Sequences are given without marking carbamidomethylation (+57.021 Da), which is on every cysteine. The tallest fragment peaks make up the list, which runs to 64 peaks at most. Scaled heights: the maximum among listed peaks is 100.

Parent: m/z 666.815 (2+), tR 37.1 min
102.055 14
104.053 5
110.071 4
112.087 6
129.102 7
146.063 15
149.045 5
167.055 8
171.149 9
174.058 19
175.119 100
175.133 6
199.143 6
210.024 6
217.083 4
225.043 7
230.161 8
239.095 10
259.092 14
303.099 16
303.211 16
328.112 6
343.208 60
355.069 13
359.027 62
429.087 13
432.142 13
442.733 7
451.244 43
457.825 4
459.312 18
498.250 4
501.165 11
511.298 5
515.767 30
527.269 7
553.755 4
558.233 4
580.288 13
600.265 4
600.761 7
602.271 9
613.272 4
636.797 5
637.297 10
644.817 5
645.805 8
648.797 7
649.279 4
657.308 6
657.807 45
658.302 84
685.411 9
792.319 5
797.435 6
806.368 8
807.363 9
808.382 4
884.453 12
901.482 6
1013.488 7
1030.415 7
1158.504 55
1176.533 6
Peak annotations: 175.12 [y1], 303.21 [y2], 459.31 [y3], 685.41 [y5], 343.21 [y5++], 901.48 [y7], 451.24 [y7++], 515.77 [y8++], 580.29 [y9++], 174.06 [b1], 303.10 [b2], 432.14 [b3], 1030.42 [b8], 1158.50 [b9], 884.45 [y7-NH3], 442.73 [y7-NH3++], 1013.49 [y8-NH3], 501.17 [b4-H2O], 146.06 [a1], 657.81 [precursor-H2O++], 658.30 [precursor-NH3++], 217.08 [int. ES], 259.09 [int. EE], 511.30 [int. PERK], 102.06 [imm. E], 104.05 [imm. M], 112.09 [imm. R-NH3]
Best hit: (+42.01)-MEESEPERKR
Posterior probability: 99%
Other candidates: none
Modified residues: acetylation on the N-terminus; Chemical formula: C53H89N17O21S; Calculated mass: 1331.6140 Da; Cleavages seen: 7 of 9; Protein match: Probable ATP-dependent RNA helicase DDX41 (DDX41, Q9UJV9); Position in protein: 1-10; Residues whose order the peaks leave open: S4-E5, P6-E7

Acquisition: The study covers Homo sapiens and Mus musculus. Proteins were subjected to digestion with trypsin. Instrument | Q Exactive.